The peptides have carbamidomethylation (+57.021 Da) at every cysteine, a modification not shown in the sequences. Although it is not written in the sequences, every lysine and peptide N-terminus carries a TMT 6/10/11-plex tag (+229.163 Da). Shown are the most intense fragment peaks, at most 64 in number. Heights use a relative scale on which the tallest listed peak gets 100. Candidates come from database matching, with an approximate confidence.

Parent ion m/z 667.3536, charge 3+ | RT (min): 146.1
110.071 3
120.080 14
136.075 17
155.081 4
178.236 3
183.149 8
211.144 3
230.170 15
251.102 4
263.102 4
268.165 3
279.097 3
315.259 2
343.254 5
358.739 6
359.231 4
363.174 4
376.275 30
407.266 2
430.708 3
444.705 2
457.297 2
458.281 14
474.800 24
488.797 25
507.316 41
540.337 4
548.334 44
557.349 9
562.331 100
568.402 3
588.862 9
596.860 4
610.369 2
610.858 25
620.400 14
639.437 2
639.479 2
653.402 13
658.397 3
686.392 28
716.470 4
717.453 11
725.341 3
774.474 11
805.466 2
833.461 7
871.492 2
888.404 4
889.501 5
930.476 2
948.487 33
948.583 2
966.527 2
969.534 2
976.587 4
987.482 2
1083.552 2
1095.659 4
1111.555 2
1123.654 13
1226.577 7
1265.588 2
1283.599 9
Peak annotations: y1 +K (376.275) | y2 +M (507.316) | y3 +L (620.400) | y4 +P (717.453) | y4++ (359.231) | y5 +G (774.474) | y6 +D (889.501) | b1 +I (343.254) | b2 +D (458.281) | b3 +V (557.349) | b4 +E (686.392) | b5 +F (833.461) | b6 +D (948.487) | b7 +Y (1111.555) | b8 +D (1226.577) | b9 +G (1283.599) | y6-H2O (871.492) | b6-H2O (930.476) | b9-H2O (1265.588) | a1 (315.259) | a4 (658.397) | a5 (805.466) | a7 (1083.552) | internal GP (155.081) | internal PL-CO (183.149) | internal PL (211.144) | internal DY-CO (251.102) | internal FD (263.102) | internal GPL (268.165) | internal DY (279.097) | immonium F (120.080) | immonium Y (136.075) | intact tag (230.170)
Candidate peptides:
1. IDVEFDYDGPLMK: 0.99
Mods: only the fixed ones
Calculated mass: 1999.0378 Da
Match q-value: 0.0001
Protein's organism: Felis catus
Observed mass: 1999.039 Da

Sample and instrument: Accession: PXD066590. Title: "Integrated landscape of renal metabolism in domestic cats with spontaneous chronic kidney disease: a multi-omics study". The analysed material came from Felis catus. Experimental condition: material: kidney medulla. For digestion, trypsin was used. The instrument was Orbitrap Fusion Lumos.